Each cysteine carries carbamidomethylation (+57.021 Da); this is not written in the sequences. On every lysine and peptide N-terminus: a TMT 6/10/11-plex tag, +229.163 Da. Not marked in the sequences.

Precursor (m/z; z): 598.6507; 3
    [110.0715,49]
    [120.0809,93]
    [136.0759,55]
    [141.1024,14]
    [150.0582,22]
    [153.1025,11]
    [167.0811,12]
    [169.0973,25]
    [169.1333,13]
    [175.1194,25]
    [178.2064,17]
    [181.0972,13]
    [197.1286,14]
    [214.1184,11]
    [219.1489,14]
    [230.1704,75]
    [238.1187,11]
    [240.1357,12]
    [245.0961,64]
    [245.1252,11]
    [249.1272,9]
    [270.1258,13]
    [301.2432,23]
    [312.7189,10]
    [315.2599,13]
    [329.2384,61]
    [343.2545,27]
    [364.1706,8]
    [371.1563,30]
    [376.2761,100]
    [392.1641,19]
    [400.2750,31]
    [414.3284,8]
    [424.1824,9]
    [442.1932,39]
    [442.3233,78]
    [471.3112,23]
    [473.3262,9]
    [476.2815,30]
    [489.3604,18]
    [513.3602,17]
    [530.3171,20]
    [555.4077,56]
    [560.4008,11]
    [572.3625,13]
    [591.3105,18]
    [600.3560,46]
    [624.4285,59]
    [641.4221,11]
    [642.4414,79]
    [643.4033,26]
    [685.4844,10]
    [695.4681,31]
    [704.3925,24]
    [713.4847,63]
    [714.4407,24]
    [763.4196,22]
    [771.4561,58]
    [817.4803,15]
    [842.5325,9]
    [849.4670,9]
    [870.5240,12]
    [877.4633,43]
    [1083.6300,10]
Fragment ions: 120.08 -> imm(F); 150.06 -> y1; 230.17 -> cleaved tag; 249.13 -> y2; 301.24 -> a1; 329.24 -> b1; 371.16 -> int PSAD; 392.16 -> int PM(ox)F; 414.33 -> a2; 442.19 -> int PSADA; 442.32 -> b2; 555.41 -> b3; 624.43 -> b4-H2O; 642.44 -> b4; 685.48 -> a5; 695.47 -> b5-H2O; 713.48 -> b5; 1083.63 -> b9
Call: VIISAPSADAPM(ox)FVM
Posterior probability: 0.90
Lower-ranked matches: VIISAPSADAP(ox)MFVM, probability 0.05
The doubt is over which residue is modified.
Modified residues: oxidation on M12 | Elemental formula: C78[13C]4H133N16[15N]O23S2 | Monoisotopic mass: 1792.9306 Da | Explained intensity: 42% | Bonds covered: 8 of 14 | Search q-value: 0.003 | Neutral mass: 1792.930 Da | Specificity: one end was not made by the enzyme | Order not fixed by the main ion series: P6-D9, A10-F13

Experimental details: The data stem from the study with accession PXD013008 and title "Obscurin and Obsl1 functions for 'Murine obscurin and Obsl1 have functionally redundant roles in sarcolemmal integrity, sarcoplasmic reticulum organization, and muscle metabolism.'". The analysed material came from Mus musculus. Proteolytic enzyme: trypsin. Note that the data were acquired on LTQ Orbitrap Elite with HCD fragmentation.